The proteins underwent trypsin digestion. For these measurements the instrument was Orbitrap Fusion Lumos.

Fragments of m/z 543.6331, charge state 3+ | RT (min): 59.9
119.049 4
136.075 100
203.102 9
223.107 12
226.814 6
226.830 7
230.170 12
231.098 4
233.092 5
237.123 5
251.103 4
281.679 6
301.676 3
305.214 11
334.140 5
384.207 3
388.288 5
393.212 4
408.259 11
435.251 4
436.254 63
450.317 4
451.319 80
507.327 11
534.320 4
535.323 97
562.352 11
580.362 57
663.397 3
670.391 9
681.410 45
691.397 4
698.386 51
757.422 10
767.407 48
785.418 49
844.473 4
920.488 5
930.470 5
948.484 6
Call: [+304.2071]-MVYSYTEK[+304.2071] (confidence 99%)
PTMs: a TMTpro tag on the N-terminus and a TMTpro tag on K8 | Chemical formula: C62[13C]14H119N11[15N]4O21S | Error: -0.1 ppm | Backbone bonds with an ion: 7 of 7
Fragment ions: [(136.08, "immonium Y"), (535.32, "b2"), (451.32, "y1"), (436.25, "b1"), (580.36, "y2"), (698.39, "b3"), (785.42, "b4"), (767.41, "b4-H2O"), (681.41, "y3"), (223.11, "internal YS-CO"), (305.21, "cleaved tag"), (507.33, "a2"), (562.35, "y2-H2O"), (408.26, "a1"), (757.42, "a4"), (203.10, "internal TE-CO"), (670.39, "a3"), (281.68, "y2-H2O 2+"), (948.48, "b5"), (233.09, "internal YS-H2O"), (930.47, "b5-H2O"), (920.49, "a5"), (231.10, "internal TE"), (844.47, "y4"), (251.10, "internal YS"), (663.40, "y3-H2O")]